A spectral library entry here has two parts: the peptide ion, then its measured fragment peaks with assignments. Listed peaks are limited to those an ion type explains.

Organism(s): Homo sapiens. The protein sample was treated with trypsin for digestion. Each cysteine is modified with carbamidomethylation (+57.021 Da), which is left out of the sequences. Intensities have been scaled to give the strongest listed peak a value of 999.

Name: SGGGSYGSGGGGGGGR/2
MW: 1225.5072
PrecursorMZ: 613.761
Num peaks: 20
136.076 126 imm Y
145.061 71 b(2)
175.119 71 y(1)
184.073 35 b(3)-H2O
202.083 90 b(3)
231.109 30 a(4)
259.103 60 b(4)
308.123 27 internal-GSY
328.125 89 b(5)-H2O
346.135 95 b(5)
460.229 49 y(6)
491.192 39 b(6)-H2O
517.248 99 y(7)
574.268 336 y(8)
661.300 287 y(9)
700.317 60 y(10)-H2O
718.322 999 y(10)
881.385 436 y(11)
968.415 145 y(12)
1025.437 35 y(13)
How sure: confident